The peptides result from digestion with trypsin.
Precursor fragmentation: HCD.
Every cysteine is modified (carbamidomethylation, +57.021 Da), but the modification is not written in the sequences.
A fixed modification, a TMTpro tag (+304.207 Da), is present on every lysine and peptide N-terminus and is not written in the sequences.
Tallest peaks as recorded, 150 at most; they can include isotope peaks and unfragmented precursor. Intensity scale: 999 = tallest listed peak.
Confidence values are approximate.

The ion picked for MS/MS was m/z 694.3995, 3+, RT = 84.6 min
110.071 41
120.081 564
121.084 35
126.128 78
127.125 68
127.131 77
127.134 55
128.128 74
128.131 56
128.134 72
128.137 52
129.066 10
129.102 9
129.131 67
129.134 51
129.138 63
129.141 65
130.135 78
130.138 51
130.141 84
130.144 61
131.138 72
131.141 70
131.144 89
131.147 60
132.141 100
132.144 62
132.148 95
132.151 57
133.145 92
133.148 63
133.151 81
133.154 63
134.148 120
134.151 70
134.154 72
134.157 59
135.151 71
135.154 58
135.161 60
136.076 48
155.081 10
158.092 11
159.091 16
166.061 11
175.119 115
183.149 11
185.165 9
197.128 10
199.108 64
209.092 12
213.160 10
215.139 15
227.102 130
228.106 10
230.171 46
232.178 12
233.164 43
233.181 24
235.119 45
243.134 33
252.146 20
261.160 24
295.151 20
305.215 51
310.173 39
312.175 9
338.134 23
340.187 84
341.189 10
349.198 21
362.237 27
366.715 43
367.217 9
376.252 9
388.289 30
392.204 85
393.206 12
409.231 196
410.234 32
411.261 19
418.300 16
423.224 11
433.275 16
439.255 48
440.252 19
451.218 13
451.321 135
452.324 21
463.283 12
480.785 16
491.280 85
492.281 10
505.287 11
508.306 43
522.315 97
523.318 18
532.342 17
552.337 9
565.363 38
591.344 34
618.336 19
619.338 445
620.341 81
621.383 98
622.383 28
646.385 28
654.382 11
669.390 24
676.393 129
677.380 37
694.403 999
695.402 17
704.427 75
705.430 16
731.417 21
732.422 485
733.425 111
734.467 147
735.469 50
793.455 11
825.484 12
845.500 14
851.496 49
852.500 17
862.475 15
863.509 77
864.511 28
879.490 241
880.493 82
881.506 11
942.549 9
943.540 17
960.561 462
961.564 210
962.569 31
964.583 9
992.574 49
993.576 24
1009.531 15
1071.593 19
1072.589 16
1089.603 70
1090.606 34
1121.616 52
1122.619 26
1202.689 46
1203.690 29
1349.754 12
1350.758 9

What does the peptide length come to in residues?
Residues: 15.

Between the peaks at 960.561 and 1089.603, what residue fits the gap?
That is a gap of 129.042, so it matches glutamate (E) (residue mass 129.043).

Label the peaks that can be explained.
110.071 → immonium H
120.081 → immonium F
121.084 → immonium F isotope
126.128 → reporter ion
127.125 → reporter ion
127.131 → reporter ion
127.134 → reporter ion
128.128 → reporter ion
128.131 → reporter ion
128.134 → reporter ion
128.137 → reporter ion
129.131 → reporter ion
129.134 → reporter ion
129.138 → reporter ion
129.141 → reporter ion
130.135 → reporter ion
130.138 → reporter ion
130.141 → reporter ion
130.144 → reporter ion
131.138 → reporter ion
131.141 → reporter ion
131.144 → reporter ion
131.147 → reporter ion
132.141 → reporter ion
132.144 → reporter ion
132.148 → reporter ion
132.151 → reporter ion
133.145 → reporter ion
133.148 → reporter ion
133.151 → reporter ion
133.154 → reporter ion
134.148 → reporter ion
134.151 → reporter ion
134.154 → reporter ion
134.157 → reporter ion
135.151 → reporter ion
135.154 → reporter ion
135.161 → reporter ion
158.092 → y1-NH3
175.119 → y1
185.165 → internal-LV-CO
199.108 → internal-EP-CO
209.092 → internal-EP-H2O
213.160 → internal-LV
215.139 → internal-LE-CO
227.102 → internal-EP
228.106 → internal-EP isotope
233.164 → internal-LF-CO
235.119 → internal-PH
243.134 → internal-LE
261.160 → internal-LF
295.151 → y2-NH3
305.215 → whole tag
312.175 → y2
340.187 → internal-LEP
341.189 → internal-LEP isotope
362.237 → b1
392.204 → y3-NH3
393.206 → y3-NH3 isotope
409.231 → y3
410.234 → y3 isotope
439.255 → internal-PELV
463.283 → a2
480.785 → y8^2
491.280 → b2
492.281 → b2 isotope
505.287 → y4-NH3
522.315 → y4
523.318 → y4 isotope
552.337 → internal-PELVI
591.344 → a3
619.338 → b3
620.341 → b3 isotope
621.383 → y5
622.383 → y5 isotope
704.427 → a4
705.430 → a4 isotope
732.422 → b4
733.425 → b4 isotope
734.467 → y6
735.469 → y6 isotope
845.500 → y7-H2O
851.496 → a5
852.500 → a5 isotope
863.509 → y7
864.511 → y7 isotope
879.490 → b5
880.493 → b5 isotope
942.549 → y8-H2O
943.540 → y8-NH3
960.561 → y8
961.564 → y8 isotope
962.569 → y8 2nd isotope
964.583 → a6
992.574 → b6
993.576 → b6 isotope
1071.593 → y9-H2O
1072.589 → y9-H2O isotope
1089.603 → y9
1090.606 → y9 isotope
1121.616 → b7
1122.619 → b7 isotope
1202.689 → y10
1203.690 → y10 isotope
1349.754 → y11
1350.758 → y11 isotope

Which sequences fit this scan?
GEQLFLEPELVIPHR (0.99)

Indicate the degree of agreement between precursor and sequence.
The mass error is +6.0 ppm, as the calculated m/z is 694.3953.

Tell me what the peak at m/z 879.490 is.
At m/z 879.490 the ion is b5, which denotes the first 5 residues (GEQLF), charge 1+.